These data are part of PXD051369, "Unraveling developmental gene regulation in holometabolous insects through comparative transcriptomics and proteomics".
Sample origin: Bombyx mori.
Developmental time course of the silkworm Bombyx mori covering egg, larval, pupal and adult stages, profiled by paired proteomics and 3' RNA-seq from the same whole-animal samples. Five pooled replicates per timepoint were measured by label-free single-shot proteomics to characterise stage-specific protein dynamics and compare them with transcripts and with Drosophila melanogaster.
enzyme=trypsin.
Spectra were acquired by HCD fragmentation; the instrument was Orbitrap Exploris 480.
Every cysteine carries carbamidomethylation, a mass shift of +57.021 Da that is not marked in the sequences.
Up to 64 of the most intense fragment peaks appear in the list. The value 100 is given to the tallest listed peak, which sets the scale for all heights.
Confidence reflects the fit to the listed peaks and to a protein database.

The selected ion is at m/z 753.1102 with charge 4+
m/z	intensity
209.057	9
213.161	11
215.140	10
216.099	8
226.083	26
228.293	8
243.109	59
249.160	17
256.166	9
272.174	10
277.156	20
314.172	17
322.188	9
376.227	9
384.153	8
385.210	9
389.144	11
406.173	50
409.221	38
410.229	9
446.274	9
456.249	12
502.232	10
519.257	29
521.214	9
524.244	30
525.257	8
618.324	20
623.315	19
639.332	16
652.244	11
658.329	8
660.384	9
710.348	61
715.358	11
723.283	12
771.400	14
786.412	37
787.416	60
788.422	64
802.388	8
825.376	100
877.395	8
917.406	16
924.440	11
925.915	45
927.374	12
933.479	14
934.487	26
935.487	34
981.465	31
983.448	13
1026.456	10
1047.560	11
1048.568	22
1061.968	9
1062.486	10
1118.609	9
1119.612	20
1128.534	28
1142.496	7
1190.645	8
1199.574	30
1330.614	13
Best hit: NQYLVLGVGTNPNGDHMAFGVN[Deamidated]SVDSFR
Reliability: 0.99
Elemental formula: C131H197N37O43S
Calculated mass: 3008.4087 Da
Precursor mass error: +1.0 ppm
Backbone bonds with an ion: 17 of 27
Observed mass: 3008.412 Da
Stretches of unproven order: N1-Q2, L6-V8, G9-N11, P12-H16, F27-R28
Fragment matches: 825.38 -> y7+, 710.35 -> y6+, 243.11 -> b2+, 406.17 -> b3+, 925.92 -> y17++, 409.22 -> y3+, 981.47 -> y9+, 524.24 -> y4+, 1199.57 -> y11+, 519.26 -> b4+, 1128.53 -> y10+, 226.08 -> b2-NH3+, 618.32 -> b5+, 277.16 -> internal YL, 623.32 -> y5+, 249.16 -> internal YL-CO, 917.41 -> y17-NH3++, 771.40 -> b7-NH3+, 1330.61 -> y12+, 389.14 -> b3-NH3+, 924.44 -> y8+, 213.16 -> internal LV, 502.23 -> b4-NH3+, 1061.97 -> y20++, 376.23 -> internal YLV, 322.19 -> y2+, 521.21 -> internal PNGDH, 216.10 -> internal TN, 384.15 -> internal PNGD